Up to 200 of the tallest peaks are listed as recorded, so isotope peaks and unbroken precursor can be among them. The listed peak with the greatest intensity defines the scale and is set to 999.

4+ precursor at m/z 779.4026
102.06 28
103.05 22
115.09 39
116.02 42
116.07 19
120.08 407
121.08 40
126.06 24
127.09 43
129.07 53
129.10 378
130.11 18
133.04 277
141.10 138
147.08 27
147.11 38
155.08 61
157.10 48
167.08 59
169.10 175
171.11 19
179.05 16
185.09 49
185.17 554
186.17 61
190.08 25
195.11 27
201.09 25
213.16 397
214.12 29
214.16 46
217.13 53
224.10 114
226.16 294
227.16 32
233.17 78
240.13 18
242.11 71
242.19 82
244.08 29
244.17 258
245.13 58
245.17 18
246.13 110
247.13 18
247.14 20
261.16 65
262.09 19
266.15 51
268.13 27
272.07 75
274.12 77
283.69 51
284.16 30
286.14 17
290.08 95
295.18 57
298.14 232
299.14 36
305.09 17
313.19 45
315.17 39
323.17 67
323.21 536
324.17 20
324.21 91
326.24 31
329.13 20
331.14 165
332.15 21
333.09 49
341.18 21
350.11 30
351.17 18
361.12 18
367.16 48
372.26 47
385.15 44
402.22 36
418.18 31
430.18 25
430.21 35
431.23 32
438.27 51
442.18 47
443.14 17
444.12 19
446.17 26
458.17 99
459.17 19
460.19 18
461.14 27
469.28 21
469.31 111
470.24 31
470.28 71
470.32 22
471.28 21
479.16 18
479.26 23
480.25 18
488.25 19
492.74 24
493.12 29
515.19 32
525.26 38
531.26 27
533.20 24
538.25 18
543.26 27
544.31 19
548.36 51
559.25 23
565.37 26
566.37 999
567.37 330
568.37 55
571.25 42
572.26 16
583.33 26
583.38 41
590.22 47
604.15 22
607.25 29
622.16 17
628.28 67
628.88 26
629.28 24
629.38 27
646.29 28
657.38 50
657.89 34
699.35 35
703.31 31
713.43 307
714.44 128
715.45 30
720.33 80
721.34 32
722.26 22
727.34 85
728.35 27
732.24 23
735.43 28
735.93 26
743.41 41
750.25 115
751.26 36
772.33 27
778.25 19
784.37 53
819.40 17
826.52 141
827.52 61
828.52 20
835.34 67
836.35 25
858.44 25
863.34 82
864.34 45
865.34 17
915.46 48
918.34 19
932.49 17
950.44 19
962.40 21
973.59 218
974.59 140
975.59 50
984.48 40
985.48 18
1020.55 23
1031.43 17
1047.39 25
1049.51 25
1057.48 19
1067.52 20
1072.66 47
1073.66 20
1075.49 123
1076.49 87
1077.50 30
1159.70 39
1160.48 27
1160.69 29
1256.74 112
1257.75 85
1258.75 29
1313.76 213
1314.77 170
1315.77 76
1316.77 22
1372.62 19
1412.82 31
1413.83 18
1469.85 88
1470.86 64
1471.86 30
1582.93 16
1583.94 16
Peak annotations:
* 147.11 = y1 +K
* 244.17 = y2 +P
* 372.26 = y3 +K
* 469.31 = y4 +P
* 566.37 = y5 +P
* 283.69 = y5^2
* 713.43 = y6 +F
* 826.52 = y7 +I
* 973.59 = y8 +F
* 1072.66 = y9 +V
* 1159.70 = y10 +S
* 1256.74 = y11 +P
* 628.88 = y11^2
* 1313.76 = y12 +G
* 657.38 = y12^2
* 1412.82 = y13 +V
* 1469.85 = y14 +G
* 735.43 = y14^2
* 1582.93 = y15 +L
* 1020.55 = y19^2
* 213.16 = b2 +IV
* 326.24 = b3 +I
* 583.38 = b5 +KE
* 743.41 = b6 +C[+57.0215]
* 858.44 = b7 +N[+0.9840]
* 915.46 = b8 +G
* 1075.49 = b9 +C[+57.0215]
* 538.25 = b9^2
* 1372.62 = b12 +PAE
* 129.10 = y1-H2O
* 226.16 = y2-H2O
* 565.37 = b5-H2O
* 1057.48 = b9-H2O
* 185.17 = a2
* 127.09 = internal GP-CO
* 141.10 = internal PA-CO
* 155.08 = internal GP
* 157.10 = internal GV
* 167.08 = internal PS-H2O
* 169.10 = internal PA
* 171.11 = internal LG
* 185.09 = internal PS
* 195.11 = internal PP
* 201.09 = internal AE
* 214.12 = internal GVG
* 217.13 = internal FP-CO
* 224.10 = internal GPS-H2O
* 233.17 = internal FI-CO
* 242.11 = internal GPS
* 242.19 = internal IK
* 245.13 = internal FP
* 246.13 = internal C[+57.0215]L-CO
* 247.14 = internal VF
* 261.16 = internal FI
* 262.09 = internal EC[+57.0215]-CO
* 266.15 = internal PSV-H2O
* 272.07 = internal EC[+57.0215]-H2O
* 274.12 = internal C[+57.0215]L
* 284.16 = internal PSV
* 290.08 = internal EC[+57.0215]
* 298.14 = internal PAE
* 323.21 = internal PPK
* 329.13 = internal C[+57.0215]PA
* 331.14 = internal C[+57.0215]LG
* 333.09 = internal C[+57.0215]N[+0.9840]G
* 341.18 = internal VGPS
* 361.12 = internal AEC[+57.0215]
* 418.18 = internal KEC[+57.0215]
* 430.21 = internal C[+57.0215]LGV
* 431.23 = internal PSVF
* 458.17 = internal C[+57.0215]PAE
* 460.19 = internal EC[+57.0215]LG
* 470.28 = internal FPPK
* 493.12 = internal C[+57.0215]N[+0.9840]GC[+57.0215]
* 531.26 = internal IKEC[+57.0215]
* 533.20 = internal KEC[+57.0215]N[+0.9840]
* 544.31 = internal PSVFI
* 571.25 = internal PAEC[+57.0215]L
* 628.28 = internal PAEC[+57.0215]LG
* 102.06 = immonium E
* 120.08 = immonium F
* 133.04 = immonium C(cam)
* 121.08 = immonium F isotope
* 130.11 = y1-H2O isotope
* 186.17 = a2 isotope
* 214.16 = b2 isotope
* 227.16 = y2-H2O isotope
* 245.17 = y2 isotope
* 247.13 = internal C[+57.0215]L-CO isotope
* 299.14 = internal PAE isotope
* 324.21 = internal PPK isotope
* 332.15 = internal C[+57.0215]LG isotope
* 459.17 = internal C[+57.0215]PAE isotope
* 470.32 = y4 isotope
* 471.28 = internal FPPK isotope
* 567.37 = y5 isotope
* 568.37 = y5 2nd isotope
* 572.26 = internal PAEC[+57.0215]L isotope
* 629.28 = internal PAEC[+57.0215]LG isotope
* 629.38 = y11^2 isotope
* 657.89 = y12^2 isotope
* 714.44 = y6 isotope
* 715.45 = y6 2nd isotope
* 735.93 = y14^2 isotope
* 827.52 = y7 isotope
* 828.52 = y7 2nd isotope
* 974.59 = y8 isotope
* 975.59 = y8 2nd isotope
* 1073.66 = y9 isotope
* 1076.49 = b9 isotope
* 1077.50 = b9 2nd isotope
* 1160.69 = y10 isotope
* 1257.75 = y11 isotope
* 1258.75 = y11 2nd isotope
* 1314.77 = y12 isotope
* 1315.77 = y12 2nd isotope
* 1316.77 = y12 3rd isotope
* 1413.83 = y13 isotope
* 1470.86 = y14 isotope
* 1471.86 = y14 2nd isotope
* 1583.94 = y15 isotope
Assignment: IVIKEC[+57.0215]N[+0.9840]GC[+57.0215]PAEC[+57.0215]LGVGPSVFIFPPKPK
Confidence in the match: very likely, 95%
Modified residues: carbamidomethylation on C6, deamidation on N7, carbamidomethylation on C9 and carbamidomethylation on C13
Calculated monoisotopic mass: 3113.5752 Da
Precursor error: +2.0 ppm
Cleavages seen: 23 of 27
Organism: Equus caballus
Order taken from the database: I1-V2, K4-E5, P10-E12

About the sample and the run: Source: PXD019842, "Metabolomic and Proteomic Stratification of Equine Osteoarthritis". Sample origin: Equus caballus. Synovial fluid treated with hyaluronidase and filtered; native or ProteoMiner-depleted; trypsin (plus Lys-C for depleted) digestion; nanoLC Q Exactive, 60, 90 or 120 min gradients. Recorded for this sample: material: synovial fluid; extract: native (no depletion). The digestion used trypsin. Instrument for these spectra: Q Exactive.